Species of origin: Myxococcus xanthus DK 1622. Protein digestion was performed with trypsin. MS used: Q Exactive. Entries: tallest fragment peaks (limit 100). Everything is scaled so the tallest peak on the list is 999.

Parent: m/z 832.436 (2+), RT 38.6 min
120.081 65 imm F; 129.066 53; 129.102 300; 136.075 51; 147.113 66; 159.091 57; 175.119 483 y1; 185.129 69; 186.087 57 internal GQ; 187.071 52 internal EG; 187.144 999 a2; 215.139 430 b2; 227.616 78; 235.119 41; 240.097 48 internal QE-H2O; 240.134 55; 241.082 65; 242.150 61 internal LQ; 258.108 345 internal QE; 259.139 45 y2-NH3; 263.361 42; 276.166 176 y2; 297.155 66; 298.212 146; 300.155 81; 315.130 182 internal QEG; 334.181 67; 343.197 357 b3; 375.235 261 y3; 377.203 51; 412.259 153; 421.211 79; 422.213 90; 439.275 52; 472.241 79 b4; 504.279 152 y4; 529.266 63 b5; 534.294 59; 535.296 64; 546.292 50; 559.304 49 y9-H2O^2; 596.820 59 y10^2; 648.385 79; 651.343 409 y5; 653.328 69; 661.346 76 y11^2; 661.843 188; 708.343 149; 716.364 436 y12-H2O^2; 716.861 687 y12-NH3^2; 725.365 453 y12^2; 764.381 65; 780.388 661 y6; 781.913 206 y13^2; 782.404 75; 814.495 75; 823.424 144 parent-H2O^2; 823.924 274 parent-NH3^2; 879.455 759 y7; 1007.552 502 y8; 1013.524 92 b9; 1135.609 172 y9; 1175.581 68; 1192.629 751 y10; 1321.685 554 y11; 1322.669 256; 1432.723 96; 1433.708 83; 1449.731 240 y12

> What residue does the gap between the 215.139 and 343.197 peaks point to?
Gap: 128.058 | Match: glutamine (Q) | Residue mass: 128.059

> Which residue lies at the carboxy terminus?
Arginine, written R.

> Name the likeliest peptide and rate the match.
{"TLQEGQKVEFEVTR": 0.99}

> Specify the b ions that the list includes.
b2, b3, b4, b5 and b9.

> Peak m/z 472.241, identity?
It is b4 at m/z 472.241: the first 4 residues (TLQE), charge 1+.

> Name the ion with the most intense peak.
That peak, m/z 187.144, is a2: the first 2 residues (TL), charge 1+, minus CO.